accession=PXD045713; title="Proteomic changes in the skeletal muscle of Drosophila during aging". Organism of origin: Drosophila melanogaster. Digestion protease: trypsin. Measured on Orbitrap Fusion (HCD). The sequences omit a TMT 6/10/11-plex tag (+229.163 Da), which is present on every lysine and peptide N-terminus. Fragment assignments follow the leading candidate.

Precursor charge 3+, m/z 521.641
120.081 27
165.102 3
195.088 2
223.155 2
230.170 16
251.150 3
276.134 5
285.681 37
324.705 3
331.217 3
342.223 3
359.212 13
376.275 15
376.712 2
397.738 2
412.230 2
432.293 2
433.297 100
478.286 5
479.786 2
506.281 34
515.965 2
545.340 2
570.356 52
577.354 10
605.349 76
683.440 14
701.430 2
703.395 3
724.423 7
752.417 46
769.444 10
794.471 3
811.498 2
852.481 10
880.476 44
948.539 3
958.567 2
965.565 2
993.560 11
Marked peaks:
| m/z | ion |
|---|---|
| 376.275 | y1 +K |
| 433.297 | y2 +G |
| 570.356 | y3 +H |
| 285.681 | y3 2+ |
| 683.440 | y4 +L |
| 342.223 | y4 2+ |
| 811.498 | y5 +Q |
| 958.567 | y6 +F |
| 479.786 | y6 2+ |
| 359.212 | b1 +E |
| 506.281 | b2 +F |
| 605.349 | b3 +V |
| 752.417 | b4 +F |
| 880.476 | b5 +Q |
| 993.560 | b6 +L |
| 794.471 | y5-NH3 |
| 397.738 | y5-NH3 2+ |
| 331.217 | a1 |
| 478.286 | a2 |
| 577.354 | a3 |
| 724.423 | a4 |
| 852.481 | a5 |
| 965.565 | a6 |
| 515.965 | precursor-NH3 3+ |
| 195.088 | int HG |
| 223.155 | int LH-CO |
| 251.150 | int LH |
| 276.134 | int FQ |
| 120.081 | immonium F |
| 230.170 | cleaved tag |
Likeliest peptide: EFVFQLHGK (very strong)
Mods: only the fixed ones
Molecular formula: C69[13C]8H117N15[15N]2O17
Backbone bonds with an ion: 8 of 8
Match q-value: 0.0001